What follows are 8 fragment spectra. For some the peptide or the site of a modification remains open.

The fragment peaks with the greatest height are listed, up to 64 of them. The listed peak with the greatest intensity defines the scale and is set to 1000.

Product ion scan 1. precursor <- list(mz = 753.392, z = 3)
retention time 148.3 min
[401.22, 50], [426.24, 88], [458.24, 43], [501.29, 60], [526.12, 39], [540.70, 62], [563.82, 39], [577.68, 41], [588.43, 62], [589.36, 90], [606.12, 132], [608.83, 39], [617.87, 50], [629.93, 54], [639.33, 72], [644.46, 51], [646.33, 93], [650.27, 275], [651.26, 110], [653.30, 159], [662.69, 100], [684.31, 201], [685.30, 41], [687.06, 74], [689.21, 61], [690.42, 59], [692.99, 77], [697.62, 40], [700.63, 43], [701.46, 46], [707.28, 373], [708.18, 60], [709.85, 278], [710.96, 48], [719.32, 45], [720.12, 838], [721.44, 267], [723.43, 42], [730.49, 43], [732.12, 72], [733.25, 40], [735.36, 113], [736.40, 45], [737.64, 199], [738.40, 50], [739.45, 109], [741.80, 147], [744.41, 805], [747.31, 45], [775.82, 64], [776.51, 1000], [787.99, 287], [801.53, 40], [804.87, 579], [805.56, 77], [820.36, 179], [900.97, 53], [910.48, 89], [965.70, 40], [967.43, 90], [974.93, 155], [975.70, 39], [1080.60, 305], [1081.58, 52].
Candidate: (tmt)-NNPEPWNK(tmt)LGPNEQY (near certain, 99%)
Mods: a TMT 6/10/11-plex tag on the N-terminus and a TMT 6/10/11-plex tag on K8 | Bonds covered: 10 of 14 | Peptide ends: one end was not made by the enzyme
Assigned peaks:
[401.22, 50] "n/a", [426.24, 88] "n/a", [458.24, 43] "b(2)", [501.29, 60] "n/a", [526.12, 39] "n/a", [540.70, 62] "n/a", [563.82, 39] "n/a", [577.68, 41] "n/a", [588.43, 62] "n/a", [589.36, 90] "y(8)++", [606.12, 132] "n/a", [608.83, 39] "n/a", [617.87, 50] "n/a", [629.93, 54] "n/a", [639.33, 72] "n/a", [644.46, 51] "n/a", [646.33, 93] "y(9)++", [650.27, 275] "y(5)", [651.26, 110] "y(5) isotope", [653.30, 159] "n/a", [662.69, 100] "n/a", [684.31, 201] "b(4)", [685.30, 41] "b(4) isotope", [687.06, 74] "n/a", [689.21, 61] "n/a", [690.42, 59] "n/a", [692.99, 77] "n/a", [697.62, 40] "n/a", [700.63, 43] "n/a", [701.46, 46] "n/a", [707.28, 373] "y(6)", [708.18, 60] "y(6) isotope", [709.85, 278] "n/a", [710.96, 48] "n/a", [719.32, 45] "n/a", [720.12, 838] "b(8)++", [721.44, 267] "n/a", [723.43, 42] "n/a", [730.49, 43] "n/a", [732.12, 72] "n/a", [733.25, 40] "n/a", [735.36, 113] "n/a", [736.40, 45] "n/a", [737.64, 199] "n/a", [738.40, 50] "n/a", [739.45, 109] "y(10)++", [741.80, 147] "n/a", [744.41, 805] "n/a", [747.31, 45] "n/a", [775.82, 64] "n/a", [776.51, 1000] "b(9)++", [787.99, 287] "y(11)++", [801.53, 40] "n/a", [804.87, 579] "b(10)++", [805.56, 77] "n/a", [820.36, 179] "y(7)", [900.97, 53] "y(13)++", [910.48, 89] "b(12)++", [965.70, 40] "n/a", [967.43, 90] "b(6)", [974.93, 155] "b(13)++", [975.70, 39] "n/a", [1080.60, 305] "n/a", [1081.58, 52] "n/a".

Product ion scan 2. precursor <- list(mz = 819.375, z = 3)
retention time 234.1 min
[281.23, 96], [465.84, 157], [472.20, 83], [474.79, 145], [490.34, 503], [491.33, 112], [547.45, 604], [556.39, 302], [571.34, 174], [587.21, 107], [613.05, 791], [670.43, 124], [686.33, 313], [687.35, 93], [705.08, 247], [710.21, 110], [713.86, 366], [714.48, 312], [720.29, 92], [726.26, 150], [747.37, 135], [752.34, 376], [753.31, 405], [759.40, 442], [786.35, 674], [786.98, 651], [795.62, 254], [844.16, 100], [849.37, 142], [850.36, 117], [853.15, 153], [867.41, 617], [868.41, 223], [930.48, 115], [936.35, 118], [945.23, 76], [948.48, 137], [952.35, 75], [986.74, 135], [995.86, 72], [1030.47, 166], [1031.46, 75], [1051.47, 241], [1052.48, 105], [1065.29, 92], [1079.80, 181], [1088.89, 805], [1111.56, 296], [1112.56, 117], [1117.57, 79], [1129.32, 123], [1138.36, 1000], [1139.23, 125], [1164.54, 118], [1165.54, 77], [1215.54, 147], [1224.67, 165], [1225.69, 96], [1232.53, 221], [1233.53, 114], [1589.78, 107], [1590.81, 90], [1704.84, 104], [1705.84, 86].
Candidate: (tmt)-FLPC(cam)NSYIDSYDPSTGEVY (near certain, 99%)
Mods: a TMT 6/10/11-plex tag on the N-terminus and carbamidomethylation on C4 | Bonds covered: 13 of 18 | Peptide ends: one end was not made by the enzyme
Assigned peaks:
[281.23, 96] "y(2)", [465.84, 157] "n/a", [472.20, 83] "n/a", [474.79, 145] "b(6)++", [490.34, 503] "b(2)", [491.33, 112] "b(2) isotope", [547.45, 604] "n/a", [556.39, 302] "b(7)++", [571.34, 174] "n/a", [587.21, 107] "n/a", [613.05, 791] "b(8)++", [670.43, 124] "b(9)++", [686.33, 313] "n/a", [687.35, 93] "n/a", [705.08, 247] "b(10)-H2O++", [710.21, 110] "n/a", [713.86, 366] "b(10)++", [714.48, 312] "n/a", [720.29, 92] "n/a", [726.26, 150] "n/a", [747.37, 135] "b(4)", [752.34, 376] "y(7)", [753.31, 405] "n/a", [759.40, 442] "n/a", [786.35, 674] "b(11)-H2O++", [786.98, 651] "n/a", [795.62, 254] "b(11)++", [844.16, 100] "b(12)-H2O++", [849.37, 142] "y(8)-H2O", [850.36, 117] "n/a", [853.15, 153] "b(12)++", [867.41, 617] "y(8)", [868.41, 223] "y(8) isotope", [930.48, 115] "b(6)-H2O", [936.35, 118] "n/a", [945.23, 76] "b(14)++", [948.48, 137] "b(6)", [952.35, 75] "n/a", [986.74, 135] "b(15)-H2O++", [995.86, 72] "b(15)++", [1030.47, 166] "y(9)", [1031.46, 75] "y(9) isotope", [1051.47, 241] "n/a", [1052.48, 105] "n/a", [1065.29, 92] "n/a", [1079.80, 181] "b(17)-H2O++", [1088.89, 805] "b(17)++", [1111.56, 296] "b(7)", [1112.56, 117] "b(7) isotope", [1117.57, 79] "y(10)", [1129.32, 123] "b(18)-H2O++", [1138.36, 1000] "b(18)++", [1139.23, 125] "n/a", [1164.54, 118] "n/a", [1165.54, 77] "n/a", [1215.54, 147] "n/a", [1224.67, 165] "b(8)", [1225.69, 96] "b(8) isotope", [1232.53, 221] "y(11)", [1233.53, 114] "y(11) isotope", [1589.78, 107] "b(11)", [1590.81, 90] "b(11) isotope", [1704.84, 104] "b(12)", [1705.84, 86] "b(12) isotope".

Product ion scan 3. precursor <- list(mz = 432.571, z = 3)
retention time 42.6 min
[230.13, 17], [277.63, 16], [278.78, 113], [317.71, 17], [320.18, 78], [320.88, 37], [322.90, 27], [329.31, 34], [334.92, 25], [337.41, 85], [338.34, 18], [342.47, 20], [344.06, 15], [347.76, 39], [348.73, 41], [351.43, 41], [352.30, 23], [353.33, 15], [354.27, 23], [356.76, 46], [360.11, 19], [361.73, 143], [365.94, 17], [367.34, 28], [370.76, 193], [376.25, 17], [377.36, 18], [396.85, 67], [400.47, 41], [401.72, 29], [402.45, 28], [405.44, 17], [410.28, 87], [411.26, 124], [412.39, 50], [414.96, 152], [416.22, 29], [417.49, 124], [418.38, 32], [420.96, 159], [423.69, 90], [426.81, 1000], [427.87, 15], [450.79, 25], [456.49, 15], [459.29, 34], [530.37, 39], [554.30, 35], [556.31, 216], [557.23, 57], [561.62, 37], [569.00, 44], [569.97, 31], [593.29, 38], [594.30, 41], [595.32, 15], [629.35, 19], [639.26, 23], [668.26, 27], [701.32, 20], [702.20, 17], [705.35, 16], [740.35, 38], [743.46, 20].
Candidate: (tmt)-HTGNTPGQVR (near certain, 98%)
Mods: a TMT 6/10/11-plex tag on the N-terminus | Bonds covered: 5 of 9 | Protein match: Thrombospondin-1 (Thbs1, A0A0G2JV24) | Protein positions: 1083-1092 | Protein's organism: Rattus norvegicus | Peptide ends: one end was not made by the enzyme
Assigned peaks:
[230.13, 17] "n/a", [277.63, 16] "n/a", [278.78, 113] "y(5)++", [317.71, 17] "n/a", [320.18, 78] "n/a", [320.88, 37] "n/a", [322.90, 27] "n/a", [329.31, 34] "y(6)++", [334.92, 25] "n/a", [337.41, 85] "n/a", [338.34, 18] "n/a", [342.47, 20] "n/a", [344.06, 15] "n/a", [347.76, 39] "n/a", [348.73, 41] "n/a", [351.43, 41] "n/a", [352.30, 23] "n/a", [353.33, 15] "n/a", [354.27, 23] "n/a", [356.76, 46] "n/a", [360.11, 19] "n/a", [361.73, 143] "b(5)-H2O++", [365.94, 17] "n/a", [367.34, 28] "b(1)", [370.76, 193] "b(5)++", [376.25, 17] "n/a", [377.36, 18] "n/a", [396.85, 67] "n/a", [400.47, 41] "n/a", [401.72, 29] "n/a", [402.45, 28] "n/a", [405.44, 17] "n/a", [410.28, 87] "b(6)-H2O++", [411.26, 124] "n/a", [412.39, 50] "n/a", [414.96, 152] "y(8)++", [416.22, 29] "n/a", [417.49, 124] "n/a", [418.38, 32] "n/a", [420.96, 159] "n/a", [423.69, 90] "n/a", [426.81, 1000] "parent-H2O+++", [427.87, 15] "n/a", [450.79, 25] "n/a", [456.49, 15] "n/a", [459.29, 34] "y(4)", [530.37, 39] "n/a", [554.30, 35] "n/a", [556.31, 216] "y(5)", [557.23, 57] "y(5) isotope", [561.62, 37] "n/a", [569.00, 44] "n/a", [569.97, 31] "n/a", [593.29, 38] "n/a", [594.30, 41] "n/a", [595.32, 15] "n/a", [629.35, 19] "n/a", [639.26, 23] "b(4)", [668.26, 27] "n/a", [701.32, 20] "n/a", [702.20, 17] "n/a", [705.35, 16] "n/a", [740.35, 38] "b(5)", [743.46, 20] "n/a".

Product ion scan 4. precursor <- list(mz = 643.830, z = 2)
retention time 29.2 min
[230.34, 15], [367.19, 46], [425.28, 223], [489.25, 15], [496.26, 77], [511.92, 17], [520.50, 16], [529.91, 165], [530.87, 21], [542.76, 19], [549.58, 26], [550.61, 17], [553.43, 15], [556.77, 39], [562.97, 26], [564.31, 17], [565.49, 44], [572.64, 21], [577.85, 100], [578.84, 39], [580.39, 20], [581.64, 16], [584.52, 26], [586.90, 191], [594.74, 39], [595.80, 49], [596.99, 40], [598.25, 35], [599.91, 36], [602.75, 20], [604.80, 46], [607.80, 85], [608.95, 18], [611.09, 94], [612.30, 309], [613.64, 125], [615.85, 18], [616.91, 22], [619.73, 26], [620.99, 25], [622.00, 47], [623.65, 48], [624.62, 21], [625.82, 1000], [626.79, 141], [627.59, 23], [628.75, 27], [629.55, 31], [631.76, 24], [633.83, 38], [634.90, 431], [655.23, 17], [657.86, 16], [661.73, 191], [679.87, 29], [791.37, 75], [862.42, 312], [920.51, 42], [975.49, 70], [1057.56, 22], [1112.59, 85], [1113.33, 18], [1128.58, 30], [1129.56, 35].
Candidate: (tmt)-HEGHGDLHR (near certain, 99%)
Mods: a TMT 6/10/11-plex tag on the N-terminus | Bonds covered: 5 of 8 | Peptide ends: one end was not made by the enzyme
Assigned peaks:
[230.34, 15] "n/a", [367.19, 46] "b(1)", [425.28, 223] "y(3)", [489.25, 15] "n/a", [496.26, 77] "b(2)", [511.92, 17] "n/a", [520.50, 16] "n/a", [529.91, 165] "n/a", [530.87, 21] "n/a", [542.76, 19] "n/a", [549.58, 26] "n/a", [550.61, 17] "n/a", [553.43, 15] "n/a", [556.77, 39] "n/a", [562.97, 26] "n/a", [564.31, 17] "n/a", [565.49, 44] "n/a", [572.64, 21] "n/a", [577.85, 100] "n/a", [578.84, 39] "n/a", [580.39, 20] "n/a", [581.64, 16] "n/a", [584.52, 26] "n/a", [586.90, 191] "n/a", [594.74, 39] "n/a", [595.80, 49] "n/a", [596.99, 40] "n/a", [598.25, 35] "n/a", [599.91, 36] "n/a", [602.75, 20] "n/a", [604.80, 46] "n/a", [607.80, 85] "n/a", [608.95, 18] "n/a", [611.09, 94] "n/a", [612.30, 309] "n/a", [613.64, 125] "n/a", [615.85, 18] "n/a", [616.91, 22] "n/a", [619.73, 26] "n/a", [620.99, 25] "n/a", [622.00, 47] "n/a", [623.65, 48] "n/a", [624.62, 21] "n/a", [625.82, 1000] "n/a", [626.79, 141] "n/a", [627.59, 23] "n/a", [628.75, 27] "n/a", [629.55, 31] "n/a", [631.76, 24] "n/a", [633.83, 38] "n/a", [634.90, 431] "parent-H2O++", [655.23, 17] "n/a", [657.86, 16] "n/a", [661.73, 191] "n/a", [679.87, 29] "n/a", [791.37, 75] "y(7)", [862.42, 312] "b(6)", [920.51, 42] "y(8)", [975.49, 70] "b(7)", [1057.56, 22] "n/a", [1112.59, 85] "b(8)", [1113.33, 18] "n/a", [1128.58, 30] "n/a", [1129.56, 35] "n/a".

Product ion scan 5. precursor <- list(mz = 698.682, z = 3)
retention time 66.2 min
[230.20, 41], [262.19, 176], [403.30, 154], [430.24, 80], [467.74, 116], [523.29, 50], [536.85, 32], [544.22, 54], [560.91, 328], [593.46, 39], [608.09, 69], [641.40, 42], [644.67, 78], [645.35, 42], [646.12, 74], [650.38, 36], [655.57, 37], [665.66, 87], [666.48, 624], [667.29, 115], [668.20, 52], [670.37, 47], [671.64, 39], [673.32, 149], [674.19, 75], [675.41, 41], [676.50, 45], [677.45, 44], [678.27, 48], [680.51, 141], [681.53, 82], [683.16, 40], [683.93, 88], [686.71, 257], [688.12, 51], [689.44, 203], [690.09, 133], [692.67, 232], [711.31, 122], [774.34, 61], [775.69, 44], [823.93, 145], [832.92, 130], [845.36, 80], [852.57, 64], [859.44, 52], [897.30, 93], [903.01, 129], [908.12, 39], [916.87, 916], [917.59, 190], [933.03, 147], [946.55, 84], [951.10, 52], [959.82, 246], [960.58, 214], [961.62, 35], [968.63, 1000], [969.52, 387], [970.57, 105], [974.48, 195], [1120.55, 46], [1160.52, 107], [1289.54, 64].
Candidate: (tmt)-AENETAEGEEK(tmt)GESR (near certain, 99%)
Mods: a TMT 6/10/11-plex tag on the N-terminus and a TMT 6/10/11-plex tag on K11 | Bonds covered: 11 of 14 | Protein match: Non-muscle caldesmon (Cald1, Q62736) | Protein positions: 136-150 | Protein's organism: Rattus norvegicus | Peptide ends: one end was not made by the enzyme
Assigned peaks:
[230.20, 41] "n/a", [262.19, 176] "y(2)", [403.30, 154] "y(5)++", [430.24, 80] "b(2)", [467.74, 116] "y(6)++", [523.29, 50] "y(7)-H2O++", [536.85, 32] "n/a", [544.22, 54] "b(3)", [560.91, 328] "y(8)++", [593.46, 39] "n/a", [608.09, 69] "n/a", [641.40, 42] "n/a", [644.67, 78] "n/a", [645.35, 42] "n/a", [646.12, 74] "n/a", [650.38, 36] "n/a", [655.57, 37] "n/a", [665.66, 87] "n/a", [666.48, 624] "n/a", [667.29, 115] "n/a", [668.20, 52] "n/a", [670.37, 47] "n/a", [671.64, 39] "n/a", [673.32, 149] "b(4)", [674.19, 75] "b(4) isotope", [675.41, 41] "n/a", [676.50, 45] "n/a", [677.45, 44] "n/a", [678.27, 48] "n/a", [680.51, 141] "n/a", [681.53, 82] "n/a", [683.16, 40] "n/a", [683.93, 88] "n/a", [686.71, 257] "n/a", [688.12, 51] "n/a", [689.44, 203] "n/a", [690.09, 133] "n/a", [692.67, 232] "parent-H2O+++", [711.31, 122] "y(11)++", [774.34, 61] "b(5)", [775.69, 44] "n/a", [823.93, 145] "b(11)++ or y(13)-H2O++", [832.92, 130] "y(13)++", [845.36, 80] "b(6)", [852.57, 64] "b(12)++", [859.44, 52] "n/a", [897.30, 93] "y(14)++", [903.01, 129] "n/a", [908.12, 39] "b(13)-H2O++", [916.87, 916] "b(13)++", [917.59, 190] "n/a", [933.03, 147] "n/a", [946.55, 84] "n/a", [951.10, 52] "n/a", [959.82, 246] "n/a", [960.58, 214] "n/a", [961.62, 35] "n/a", [968.63, 1000] "n/a", [969.52, 387] "n/a", [970.57, 105] "n/a", [974.48, 195] "b(7)", [1120.55, 46] "y(8)", [1160.52, 107] "b(9)", [1289.54, 64] "b(10)".

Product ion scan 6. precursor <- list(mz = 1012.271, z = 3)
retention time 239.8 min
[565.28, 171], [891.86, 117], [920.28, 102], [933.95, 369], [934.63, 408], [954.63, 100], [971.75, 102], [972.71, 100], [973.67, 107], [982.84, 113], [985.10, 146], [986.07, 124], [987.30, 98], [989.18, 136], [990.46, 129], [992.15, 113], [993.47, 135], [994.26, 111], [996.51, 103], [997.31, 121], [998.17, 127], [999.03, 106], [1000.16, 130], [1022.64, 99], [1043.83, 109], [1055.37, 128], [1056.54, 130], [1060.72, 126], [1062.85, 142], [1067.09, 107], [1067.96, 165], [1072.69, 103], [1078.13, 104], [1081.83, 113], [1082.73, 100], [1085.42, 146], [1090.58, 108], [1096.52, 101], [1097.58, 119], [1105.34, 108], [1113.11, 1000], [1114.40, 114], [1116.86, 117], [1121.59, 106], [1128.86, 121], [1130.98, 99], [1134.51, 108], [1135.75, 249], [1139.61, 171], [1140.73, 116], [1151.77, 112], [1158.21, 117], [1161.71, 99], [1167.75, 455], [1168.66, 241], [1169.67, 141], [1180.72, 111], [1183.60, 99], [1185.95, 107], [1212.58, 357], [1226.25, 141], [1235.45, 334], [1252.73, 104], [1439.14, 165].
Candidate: not identified

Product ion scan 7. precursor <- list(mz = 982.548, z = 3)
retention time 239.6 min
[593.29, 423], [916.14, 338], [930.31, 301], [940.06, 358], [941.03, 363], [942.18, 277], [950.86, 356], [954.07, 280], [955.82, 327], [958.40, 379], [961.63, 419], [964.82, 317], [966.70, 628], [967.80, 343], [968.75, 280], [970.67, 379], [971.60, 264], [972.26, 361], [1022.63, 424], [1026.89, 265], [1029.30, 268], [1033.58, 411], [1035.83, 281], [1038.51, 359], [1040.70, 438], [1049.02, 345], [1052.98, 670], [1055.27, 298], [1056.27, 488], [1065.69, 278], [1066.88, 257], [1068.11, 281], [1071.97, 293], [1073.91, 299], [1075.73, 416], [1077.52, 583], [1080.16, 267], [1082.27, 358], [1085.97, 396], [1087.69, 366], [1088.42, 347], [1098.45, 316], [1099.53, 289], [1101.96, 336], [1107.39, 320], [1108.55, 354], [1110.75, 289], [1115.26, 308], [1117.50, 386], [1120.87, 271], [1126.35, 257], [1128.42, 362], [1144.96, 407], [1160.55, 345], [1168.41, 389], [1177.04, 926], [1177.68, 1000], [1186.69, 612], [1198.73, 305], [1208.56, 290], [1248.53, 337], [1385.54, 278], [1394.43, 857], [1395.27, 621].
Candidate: (tmt)-SLYPLTFTQVK(tmt)QYFGYVLYR selected as M+1 (long shot, 35%)
Assigned peaks:
[593.29, 423] "b(3)", [916.14, 338] "n/a", [930.31, 301] "n/a", [940.06, 358] "n/a", [941.03, 363] "n/a", [942.18, 277] "n/a", [950.86, 356] "n/a", [954.07, 280] "n/a", [955.82, 327] "n/a", [958.40, 379] "n/a", [961.63, 419] "n/a", [964.82, 317] "n/a", [966.70, 628] "n/a", [967.80, 343] "n/a", [968.75, 280] "n/a", [970.67, 379] "n/a", [971.60, 264] "n/a", [972.26, 361] "n/a", [1022.63, 424] "n/a", [1026.89, 265] "n/a", [1029.30, 268] "n/a", [1033.58, 411] "n/a", [1035.83, 281] "n/a", [1038.51, 359] "n/a", [1040.70, 438] "n/a", [1049.02, 345] "n/a", [1052.98, 670] "n/a", [1055.27, 298] "n/a", [1056.27, 488] "n/a", [1065.69, 278] "n/a", [1066.88, 257] "n/a", [1068.11, 281] "n/a", [1071.97, 293] "y(15)++", [1073.91, 299] "n/a", [1075.73, 416] "n/a", [1077.52, 583] "n/a", [1080.16, 267] "n/a", [1082.27, 358] "n/a", [1085.97, 396] "n/a", [1087.69, 366] "n/a", [1088.42, 347] "b(14)++", [1098.45, 316] "n/a", [1099.53, 289] "n/a", [1101.96, 336] "n/a", [1107.39, 320] "n/a", [1108.55, 354] "n/a", [1110.75, 289] "n/a", [1115.26, 308] "n/a", [1117.50, 386] "n/a", [1120.87, 271] "n/a", [1126.35, 257] "n/a", [1128.42, 362] "y(16)++", [1144.96, 407] "n/a", [1160.55, 345] "n/a", [1168.41, 389] "n/a", [1177.04, 926] "y(17)++", [1177.68, 1000] "n/a", [1186.69, 612] "n/a", [1198.73, 305] "n/a", [1208.56, 290] "y(9)", [1248.53, 337] "n/a", [1385.54, 278] "b(19)++", [1394.43, 857] "n/a", [1395.27, 621] "n/a".

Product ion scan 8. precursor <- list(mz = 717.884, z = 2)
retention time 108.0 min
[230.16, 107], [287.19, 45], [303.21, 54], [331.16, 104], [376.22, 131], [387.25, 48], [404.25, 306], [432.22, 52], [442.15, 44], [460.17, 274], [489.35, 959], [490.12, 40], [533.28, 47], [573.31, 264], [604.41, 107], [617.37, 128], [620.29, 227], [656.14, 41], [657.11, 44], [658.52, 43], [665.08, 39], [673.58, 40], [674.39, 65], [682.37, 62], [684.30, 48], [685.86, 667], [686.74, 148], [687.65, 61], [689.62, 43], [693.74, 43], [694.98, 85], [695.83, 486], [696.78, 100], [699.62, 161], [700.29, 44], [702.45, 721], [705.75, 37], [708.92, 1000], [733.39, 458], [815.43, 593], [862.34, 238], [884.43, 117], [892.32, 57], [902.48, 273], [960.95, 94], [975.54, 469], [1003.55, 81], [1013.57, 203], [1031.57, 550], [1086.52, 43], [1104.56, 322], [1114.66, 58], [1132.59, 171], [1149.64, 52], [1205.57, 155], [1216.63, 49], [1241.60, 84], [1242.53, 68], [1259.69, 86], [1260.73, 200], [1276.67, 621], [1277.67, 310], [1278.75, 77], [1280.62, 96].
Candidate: (tmt)-TELELSETQR (near certain, 99%)
Mods: a TMT 6/10/11-plex tag on the N-terminus | Bonds covered: 9 of 9 | Protein match: Retinoic acid receptor responder protein 2 (Rarres2, Q5BK77) | Protein positions: 20-29 | Protein's organism: Rattus norvegicus | Peptide ends: one end was not made by the enzyme
Assigned peaks:
[230.16, 107] "n/a", [287.19, 45] "n/a", [303.21, 54] "n/a", [331.16, 104] "b(1)", [376.22, 131] "n/a", [387.25, 48] "y(3)-NH3", [404.25, 306] "y(3)", [432.22, 52] "a(2)", [442.15, 44] "b(2)-H2O", [460.17, 274] "b(2)", [489.35, 959] "n/a", [490.12, 40] "n/a", [533.28, 47] "y(4)", [573.31, 264] "b(3)", [604.41, 107] "n/a", [617.37, 128] "n/a", [620.29, 227] "y(5)", [656.14, 41] "n/a", [657.11, 44] "n/a", [658.52, 43] "n/a", [665.08, 39] "n/a", [673.58, 40] "n/a", [674.39, 65] "a(4)", [682.37, 62] "n/a", [684.30, 48] "b(4)-H2O", [685.86, 667] "n/a", [686.74, 148] "n/a", [687.65, 61] "n/a", [689.62, 43] "n/a", [693.74, 43] "n/a", [694.98, 85] "n/a", [695.83, 486] "n/a", [696.78, 100] "n/a", [699.62, 161] "n/a", [700.29, 44] "n/a", [702.45, 721] "b(4)", [705.75, 37] "n/a", [708.92, 1000] "parent-H2O++", [733.39, 458] "y(6)", [815.43, 593] "b(5)", [862.34, 238] "y(7)", [884.43, 117] "b(6)-H2O", [892.32, 57] "n/a", [902.48, 273] "b(6)", [960.95, 94] "n/a", [975.54, 469] "y(8)", [1003.55, 81] "a(7)", [1013.57, 203] "b(7)-H2O", [1031.57, 550] "b(7)", [1086.52, 43] "y(9)-H2O", [1104.56, 322] "y(9)", [1114.66, 58] "b(8)-H2O", [1132.59, 171] "b(8)", [1149.64, 52] "n/a", [1205.57, 155] "n/a", [1216.63, 49] "n/a", [1241.60, 84] "n/a", [1242.53, 68] "n/a", [1259.69, 86] "n/a", [1260.73, 200] "b(9)", [1276.67, 621] "n/a", [1277.67, 310] "n/a", [1278.75, 77] "n/a", [1280.62, 96] "n/a".

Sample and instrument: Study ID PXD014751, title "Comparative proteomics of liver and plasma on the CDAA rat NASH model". The sample analysed here came from Rattus norvegicus. Recorded for this sample: strain: Han Wistar (RjHan:WI); time: 12 weeks on diet; diet: CDAA and CSAA animals mixed in one TMT plex. Digestion was done with trypsin. Spectra were recorded on Orbitrap Fusion Lumos using CID fragmentation. Fragments were measured at unit resolution, so match them within 0.5 m/z.